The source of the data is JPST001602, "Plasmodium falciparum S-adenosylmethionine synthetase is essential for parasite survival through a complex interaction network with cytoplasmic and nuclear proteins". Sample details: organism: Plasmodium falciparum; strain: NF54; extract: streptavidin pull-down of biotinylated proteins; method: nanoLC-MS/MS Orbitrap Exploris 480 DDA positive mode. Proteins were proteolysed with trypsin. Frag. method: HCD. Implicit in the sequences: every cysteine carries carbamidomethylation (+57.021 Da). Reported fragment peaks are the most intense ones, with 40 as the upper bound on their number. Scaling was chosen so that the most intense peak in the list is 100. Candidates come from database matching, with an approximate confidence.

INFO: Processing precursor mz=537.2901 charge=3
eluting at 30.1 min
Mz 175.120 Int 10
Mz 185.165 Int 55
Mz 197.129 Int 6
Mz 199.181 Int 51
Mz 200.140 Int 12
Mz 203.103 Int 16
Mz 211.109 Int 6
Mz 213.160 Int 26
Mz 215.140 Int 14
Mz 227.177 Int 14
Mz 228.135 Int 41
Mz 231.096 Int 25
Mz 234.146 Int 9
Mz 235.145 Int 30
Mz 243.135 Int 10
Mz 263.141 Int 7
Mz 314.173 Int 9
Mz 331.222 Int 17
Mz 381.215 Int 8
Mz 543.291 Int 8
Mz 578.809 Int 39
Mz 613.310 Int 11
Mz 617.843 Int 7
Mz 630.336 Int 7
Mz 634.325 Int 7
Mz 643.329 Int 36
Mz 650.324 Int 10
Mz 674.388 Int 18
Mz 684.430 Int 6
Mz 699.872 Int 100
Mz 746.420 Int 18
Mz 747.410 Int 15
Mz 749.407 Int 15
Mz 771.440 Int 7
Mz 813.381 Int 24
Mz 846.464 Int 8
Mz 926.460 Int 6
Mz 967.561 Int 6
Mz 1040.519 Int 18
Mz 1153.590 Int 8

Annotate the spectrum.
650.324 (y5+); 813.381 (y6+); 926.460 (y7+); 1040.519 (y8+); 1153.590 (y9+); 227.177 (b2+); 199.181 (a2+)

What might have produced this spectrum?
LITEINIYMDKEK
Confidence: 99%

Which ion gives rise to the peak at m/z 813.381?
The signal at m/z 813.381 corresponds to y6+, namely the last 6 residues (YMDKEK), charge 1+.